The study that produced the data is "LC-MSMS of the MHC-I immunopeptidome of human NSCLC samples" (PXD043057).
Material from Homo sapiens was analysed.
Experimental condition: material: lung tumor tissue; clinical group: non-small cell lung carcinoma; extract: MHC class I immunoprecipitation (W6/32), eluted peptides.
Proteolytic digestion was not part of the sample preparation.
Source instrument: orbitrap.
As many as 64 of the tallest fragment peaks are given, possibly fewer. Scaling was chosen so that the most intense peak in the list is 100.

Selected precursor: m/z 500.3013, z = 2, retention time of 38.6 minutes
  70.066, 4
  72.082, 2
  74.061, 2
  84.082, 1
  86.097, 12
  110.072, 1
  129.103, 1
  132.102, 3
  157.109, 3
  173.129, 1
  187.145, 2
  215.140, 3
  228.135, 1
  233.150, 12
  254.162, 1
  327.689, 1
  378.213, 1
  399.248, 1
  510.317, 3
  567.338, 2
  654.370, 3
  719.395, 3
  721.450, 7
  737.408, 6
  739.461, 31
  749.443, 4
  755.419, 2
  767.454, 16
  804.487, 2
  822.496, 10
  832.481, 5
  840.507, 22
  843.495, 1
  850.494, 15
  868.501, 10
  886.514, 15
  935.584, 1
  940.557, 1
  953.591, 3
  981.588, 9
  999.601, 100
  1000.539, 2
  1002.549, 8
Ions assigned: 70.066: imm P | 74.061: imm T | 84.082: imm K-NH3 | 86.097: imm L/I | 132.102: y1 | 215.140: y2-H2O | 233.150: y2 | 254.162: b2 | 327.689: b7++ | 510.317: b5 | 567.338: b6 | 654.370: b7 | 739.461: a8 | 749.443: b8-H2O | 767.454: b8 | 840.507: a9 | 843.495: y9 | 850.494: b9-H2O | 868.501: b9 | 999.601: parent
Assignment: RPAGKGSITI - 99%
Chemical formula: C43H78N14O13
Monoisotopic mass: 998.5873 Da
Mass error: +0.8 ppm
Backbone bonds with an ion: 7 of 9
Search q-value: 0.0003
Source protein: Copine-3 (CPNE3, O75131)
Residues: 121-130